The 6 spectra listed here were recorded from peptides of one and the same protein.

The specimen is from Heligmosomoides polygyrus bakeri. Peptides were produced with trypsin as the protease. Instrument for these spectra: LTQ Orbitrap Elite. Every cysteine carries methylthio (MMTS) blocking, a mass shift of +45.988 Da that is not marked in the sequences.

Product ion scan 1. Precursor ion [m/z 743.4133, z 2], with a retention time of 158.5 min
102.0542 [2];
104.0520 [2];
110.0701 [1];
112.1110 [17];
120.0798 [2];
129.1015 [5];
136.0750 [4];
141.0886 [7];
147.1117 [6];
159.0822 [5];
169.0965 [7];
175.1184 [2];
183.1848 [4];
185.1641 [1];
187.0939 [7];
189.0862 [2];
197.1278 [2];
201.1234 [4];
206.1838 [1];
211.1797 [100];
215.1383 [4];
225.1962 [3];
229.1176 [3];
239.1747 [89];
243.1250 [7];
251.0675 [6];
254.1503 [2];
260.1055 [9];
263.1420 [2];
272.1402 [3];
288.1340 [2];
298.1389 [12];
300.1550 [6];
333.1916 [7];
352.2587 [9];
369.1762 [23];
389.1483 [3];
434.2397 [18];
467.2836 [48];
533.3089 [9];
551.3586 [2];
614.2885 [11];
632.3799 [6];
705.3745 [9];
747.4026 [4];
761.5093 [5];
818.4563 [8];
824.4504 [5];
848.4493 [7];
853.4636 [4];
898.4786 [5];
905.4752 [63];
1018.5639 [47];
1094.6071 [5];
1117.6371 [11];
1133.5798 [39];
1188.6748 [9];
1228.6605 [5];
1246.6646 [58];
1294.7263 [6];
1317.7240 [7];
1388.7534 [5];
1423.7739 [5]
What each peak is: 102.05 Imm-E, 104.05 Imm-M, 169.10 b2, 175.12 y1, 298.14 b3, 300.16 int EAV, 369.18 b4, 705.37 y6, 818.46 y7, 1018.56 y9, 1117.64 y10, 1188.67 y11, 1317.72 y12, 1388.75 y13
Top candidate: PAEAVLSLSMQLAR, fairly high

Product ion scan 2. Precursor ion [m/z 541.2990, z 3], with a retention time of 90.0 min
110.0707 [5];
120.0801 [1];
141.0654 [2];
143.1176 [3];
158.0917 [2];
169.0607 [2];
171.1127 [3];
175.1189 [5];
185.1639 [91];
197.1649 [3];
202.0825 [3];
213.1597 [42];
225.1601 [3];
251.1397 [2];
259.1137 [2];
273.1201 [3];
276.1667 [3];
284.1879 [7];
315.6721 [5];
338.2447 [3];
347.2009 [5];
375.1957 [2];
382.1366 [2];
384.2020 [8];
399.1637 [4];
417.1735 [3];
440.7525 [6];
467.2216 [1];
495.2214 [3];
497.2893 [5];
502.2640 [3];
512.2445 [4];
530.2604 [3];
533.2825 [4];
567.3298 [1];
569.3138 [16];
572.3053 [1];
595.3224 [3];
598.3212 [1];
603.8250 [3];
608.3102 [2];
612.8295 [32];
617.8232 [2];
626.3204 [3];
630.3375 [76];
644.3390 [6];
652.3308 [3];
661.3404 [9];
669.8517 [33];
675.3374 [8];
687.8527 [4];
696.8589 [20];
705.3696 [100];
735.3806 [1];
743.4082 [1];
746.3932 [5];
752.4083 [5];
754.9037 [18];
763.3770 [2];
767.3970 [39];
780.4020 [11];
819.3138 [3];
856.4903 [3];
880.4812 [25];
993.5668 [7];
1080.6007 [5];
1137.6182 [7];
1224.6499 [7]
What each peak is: 110.07 Imm-H, 143.12 int VA-CO, 158.09 y1-NH3, 171.11 int VA, 175.12 y1, 185.16 a2, 202.08 int NS, 213.16 b2, 273.12 int ANS, 276.17 y2, 315.67 y5 2+, 347.20 y3, 375.20 y6-H2O 2+, 384.20 y6 2+, 497.29 y8 2+, 533.28 y4, 569.31 y10 2+, 603.83 y11-H2O 2+, 612.83 y11 2+, 630.34 y5, 661.34 y12-NH3 2+, 669.85 y12 2+, 696.86 y13-NH3 2+, 705.37 y13 2+, 746.39 y14-NH3 2+, 754.90 y14 2+, 767.40 y6, 880.48 y7, 993.57 y8, 1080.60 y9, 1137.62 y10, 1224.65 y11
Top candidate: IVANSGSILHPWATR, high

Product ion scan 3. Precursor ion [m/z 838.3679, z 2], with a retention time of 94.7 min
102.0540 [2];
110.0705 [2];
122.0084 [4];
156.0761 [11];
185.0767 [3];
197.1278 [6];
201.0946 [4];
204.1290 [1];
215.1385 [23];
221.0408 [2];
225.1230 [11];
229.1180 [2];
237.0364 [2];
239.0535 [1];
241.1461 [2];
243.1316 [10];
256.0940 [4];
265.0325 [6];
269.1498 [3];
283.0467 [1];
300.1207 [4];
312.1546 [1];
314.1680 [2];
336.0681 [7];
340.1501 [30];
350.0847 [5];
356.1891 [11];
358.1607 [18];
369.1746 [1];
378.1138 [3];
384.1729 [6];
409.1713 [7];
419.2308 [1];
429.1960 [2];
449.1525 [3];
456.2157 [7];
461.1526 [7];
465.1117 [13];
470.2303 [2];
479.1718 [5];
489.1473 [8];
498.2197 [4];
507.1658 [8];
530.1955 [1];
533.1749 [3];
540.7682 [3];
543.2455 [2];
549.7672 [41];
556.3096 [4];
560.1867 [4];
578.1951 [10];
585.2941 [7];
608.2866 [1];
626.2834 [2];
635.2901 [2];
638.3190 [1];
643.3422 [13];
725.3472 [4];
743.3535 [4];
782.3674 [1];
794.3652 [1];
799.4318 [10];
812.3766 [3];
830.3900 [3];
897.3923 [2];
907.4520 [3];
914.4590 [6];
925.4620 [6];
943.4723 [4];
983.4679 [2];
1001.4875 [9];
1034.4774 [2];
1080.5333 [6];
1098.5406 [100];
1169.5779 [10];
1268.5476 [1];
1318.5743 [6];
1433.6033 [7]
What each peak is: 102.05 a1, 110.07 Imm-H, 156.08 y1, 215.14 a2, 221.04 int CA, 225.12 b2-H2O, 229.12 int LD, 237.04 int DC-CO, 243.13 b2, 265.03 int DC, 300.12 int PSD, 336.07 int DCA, 340.15 b3-H2O, 356.19 y3, 358.16 b3, 378.11 int LDC, 449.15 int LDCA, 489.15 b4-H2O, 540.77 y11-H2O 2+, 556.31 y5, 560.19 b5-H2O, 578.20 b5, 585.29 y12 2+, 643.34 y6, 799.43 y8, 914.46 y9, 983.47 y10-H2O, 1001.49 y10, 1080.53 y11-H2O, 1098.54 y11, 1169.58 y12, 1318.57 y13, 1433.60 y14
Top candidate: ELDCAPSDGVSTVSIH, high

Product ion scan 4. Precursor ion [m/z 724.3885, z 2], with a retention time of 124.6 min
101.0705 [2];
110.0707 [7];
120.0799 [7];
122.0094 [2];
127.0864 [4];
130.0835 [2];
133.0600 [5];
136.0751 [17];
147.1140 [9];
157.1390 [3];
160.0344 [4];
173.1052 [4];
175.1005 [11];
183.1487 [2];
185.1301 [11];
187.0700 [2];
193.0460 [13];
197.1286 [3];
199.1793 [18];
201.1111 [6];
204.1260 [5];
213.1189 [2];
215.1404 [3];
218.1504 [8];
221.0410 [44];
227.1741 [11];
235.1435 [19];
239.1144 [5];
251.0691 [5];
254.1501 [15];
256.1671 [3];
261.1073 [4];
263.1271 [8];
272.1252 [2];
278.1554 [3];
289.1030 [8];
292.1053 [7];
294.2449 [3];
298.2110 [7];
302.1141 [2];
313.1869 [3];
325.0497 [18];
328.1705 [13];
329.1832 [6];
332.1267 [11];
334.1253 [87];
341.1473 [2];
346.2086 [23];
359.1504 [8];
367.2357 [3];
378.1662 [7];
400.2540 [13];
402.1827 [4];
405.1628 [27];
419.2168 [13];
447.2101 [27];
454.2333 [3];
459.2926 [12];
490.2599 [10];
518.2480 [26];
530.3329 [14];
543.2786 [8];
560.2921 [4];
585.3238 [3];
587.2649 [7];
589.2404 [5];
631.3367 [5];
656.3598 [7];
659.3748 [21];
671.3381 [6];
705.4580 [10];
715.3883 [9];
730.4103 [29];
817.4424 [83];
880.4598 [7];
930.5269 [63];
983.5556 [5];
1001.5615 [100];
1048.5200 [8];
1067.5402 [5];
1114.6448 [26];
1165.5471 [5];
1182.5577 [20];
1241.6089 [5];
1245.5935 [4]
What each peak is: 101.07 Imm-Q, 147.11 y1, 185.13 int IA, 193.05 a2, 199.18 int LI-CO, 218.15 y2, 221.04 b2, 227.17 int LI, 272.13 int AEA, 298.21 int LIA, 313.19 int AIQ, 329.18 y3-NH3, 334.13 b3, 346.21 y3, 419.22 a4, 447.21 b4, 459.29 y4, 518.25 b5, 530.33 y5, 631.34 b6, 659.37 y6, 715.39 p-H2O 2+, 730.41 y7, 817.44 y8, 930.53 y9, 983.56 y10-H2O, 1001.56 y10, 1114.64 y11
Top candidate: ACLIALSAEAIQAK, high

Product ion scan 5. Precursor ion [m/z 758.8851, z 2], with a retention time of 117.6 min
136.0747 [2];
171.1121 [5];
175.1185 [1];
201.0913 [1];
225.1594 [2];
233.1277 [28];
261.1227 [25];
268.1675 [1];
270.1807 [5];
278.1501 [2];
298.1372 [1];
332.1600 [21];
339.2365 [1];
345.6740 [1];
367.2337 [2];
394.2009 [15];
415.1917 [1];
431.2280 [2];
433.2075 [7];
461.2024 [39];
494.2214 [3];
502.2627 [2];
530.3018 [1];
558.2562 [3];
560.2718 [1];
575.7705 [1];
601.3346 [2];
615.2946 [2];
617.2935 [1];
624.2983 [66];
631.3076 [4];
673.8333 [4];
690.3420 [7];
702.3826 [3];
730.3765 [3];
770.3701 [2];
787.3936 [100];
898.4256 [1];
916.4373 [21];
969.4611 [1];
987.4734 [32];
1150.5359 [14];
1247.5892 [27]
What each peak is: 136.07 Imm-Y, 171.11 b2, 175.12 y1, 233.13 int PY-CO, 261.12 int PY, 270.18 b3, 298.14 int AEP, 332.16 int PYA, 339.24 a4, 367.23 b4, 394.20 y7 2+, 431.23 int VPYA, 461.20 int PYAE, 494.22 y4, 530.30 b5, 558.26 int PYAEP, 575.77 y10 2+, 601.33 b6, 615.29 y11-H2O 2+, 624.30 y11 2+, 673.83 y12 2+, 690.34 y6, 702.38 a7, 730.38 b7, 770.37 y7-NH3, 787.39 y7, 898.43 y8-H2O, 916.44 y8, 969.46 y9-H2O, 987.47 y9, 1150.54 y10, 1247.59 y11
Top candidate: LGVPYAEPPVGCLR, high

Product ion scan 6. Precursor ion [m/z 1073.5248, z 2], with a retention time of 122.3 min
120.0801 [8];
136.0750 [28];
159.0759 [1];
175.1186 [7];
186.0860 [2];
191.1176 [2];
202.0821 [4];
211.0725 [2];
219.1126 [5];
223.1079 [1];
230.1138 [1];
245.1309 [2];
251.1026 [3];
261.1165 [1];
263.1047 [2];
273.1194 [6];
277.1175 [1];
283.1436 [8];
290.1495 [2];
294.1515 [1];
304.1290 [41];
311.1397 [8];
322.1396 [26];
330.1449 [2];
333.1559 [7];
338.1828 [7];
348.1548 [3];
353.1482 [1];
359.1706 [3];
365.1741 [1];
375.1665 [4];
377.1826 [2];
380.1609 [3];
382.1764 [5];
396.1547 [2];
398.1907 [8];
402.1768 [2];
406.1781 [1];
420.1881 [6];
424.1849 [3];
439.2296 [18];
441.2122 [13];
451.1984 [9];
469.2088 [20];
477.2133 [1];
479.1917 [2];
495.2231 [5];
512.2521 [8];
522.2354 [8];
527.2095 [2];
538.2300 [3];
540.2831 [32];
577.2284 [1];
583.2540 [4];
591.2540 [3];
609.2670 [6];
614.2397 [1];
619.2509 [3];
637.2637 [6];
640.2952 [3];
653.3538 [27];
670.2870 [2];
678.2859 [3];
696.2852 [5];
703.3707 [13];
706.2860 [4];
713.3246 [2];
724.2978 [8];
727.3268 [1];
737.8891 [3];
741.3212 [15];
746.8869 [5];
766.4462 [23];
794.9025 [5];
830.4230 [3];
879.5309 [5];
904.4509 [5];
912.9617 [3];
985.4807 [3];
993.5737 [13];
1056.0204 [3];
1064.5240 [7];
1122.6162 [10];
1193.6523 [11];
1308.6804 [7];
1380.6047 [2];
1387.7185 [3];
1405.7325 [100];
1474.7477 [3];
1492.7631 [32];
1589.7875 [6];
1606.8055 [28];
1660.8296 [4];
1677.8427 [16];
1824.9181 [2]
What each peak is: 120.08 Imm-F, 136.08 Imm-Y, 159.08 b2, 175.12 y1, 186.09 int AN, 191.12 int FA-CO, 202.08 int NS, 219.11 int FA, 223.11 int SY-CO, 251.10 int SY, 273.12 int ANS, 283.14 int YF-CO, 304.13 b3-H2O, 311.14 int YF, 322.14 b3, 333.16 int FAN, 338.18 y2, 382.18 int YFA, 420.19 int FANS, 439.23 y3, 441.21 a4, 451.20 b4-H2O, 469.21 b4, 522.24 b5-H2O, 527.21 int PDAEN, 540.28 y4, 637.26 b6-NH3, 640.30 int PDAENI, 703.37 y12 2+, 713.32 a7, 724.30 b7-NH3, 741.32 b7, 746.89 y13 2+, 766.45 y6, 794.90 y14-H2O 2+, 830.42 y15-H2O 2+, 879.53 y7, 904.45 y16-NH3 2+, 912.96 y16 2+, 985.48 y17-H2O 2+, 993.57 y8, 1064.52 p-H2O 2+, 1122.62 y9, 1193.65 y10, 1308.68 y11, 1380.60 b13, 1387.72 y12-H2O, 1405.73 y12, 1474.75 y13-H2O, 1492.76 y13, 1589.79 y14-NH3, 1660.83 y15-NH3, 1677.84 y15, 1824.92 y16
Top candidate: ASYFANSPDAENILLTTYR, high

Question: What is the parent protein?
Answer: Carboxylic ester hydrolase (ACE-1, F6LW93).

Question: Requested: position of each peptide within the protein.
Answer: LGVPYAEPPVGCLR (52-65), IVANSGSILHPWATR (242-256), PAEAVLSLSMQLAR (257-270), ELDCAPSDGVSTVSIH (271-286), ACLIALSAEAIQAK (287-300), ASYFANSPDAENILLTTYR (397-415).

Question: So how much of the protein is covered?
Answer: 92 of its 580 residues (16%).